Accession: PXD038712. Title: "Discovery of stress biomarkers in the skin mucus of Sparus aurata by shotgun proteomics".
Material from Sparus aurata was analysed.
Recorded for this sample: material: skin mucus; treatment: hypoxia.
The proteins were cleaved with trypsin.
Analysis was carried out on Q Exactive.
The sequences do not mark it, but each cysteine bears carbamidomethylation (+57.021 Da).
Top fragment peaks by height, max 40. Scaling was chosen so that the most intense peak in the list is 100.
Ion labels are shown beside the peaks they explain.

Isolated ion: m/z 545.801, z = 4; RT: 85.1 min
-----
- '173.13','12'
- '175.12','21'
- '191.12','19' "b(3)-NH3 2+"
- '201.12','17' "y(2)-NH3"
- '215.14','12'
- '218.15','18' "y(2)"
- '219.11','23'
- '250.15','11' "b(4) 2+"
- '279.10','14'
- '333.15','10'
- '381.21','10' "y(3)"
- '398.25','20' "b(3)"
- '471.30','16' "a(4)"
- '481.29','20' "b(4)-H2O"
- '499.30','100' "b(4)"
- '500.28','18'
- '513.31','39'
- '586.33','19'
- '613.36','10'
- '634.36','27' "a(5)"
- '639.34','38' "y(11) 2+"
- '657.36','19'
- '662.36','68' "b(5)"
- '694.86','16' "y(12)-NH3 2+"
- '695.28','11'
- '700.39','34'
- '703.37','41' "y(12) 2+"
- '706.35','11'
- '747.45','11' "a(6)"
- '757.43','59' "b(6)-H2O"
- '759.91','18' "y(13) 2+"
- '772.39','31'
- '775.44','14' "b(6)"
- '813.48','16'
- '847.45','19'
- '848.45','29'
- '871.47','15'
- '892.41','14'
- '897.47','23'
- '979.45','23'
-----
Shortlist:
1. RIQTYLQSTRPIVDQYAK	90%
PTMs: none | Monoisotopic mass: 2179.1750 Da | Share of listed intensity explained: 55% | Cleavages seen: 7 of 17 | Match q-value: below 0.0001 | Organism: Sparus aurata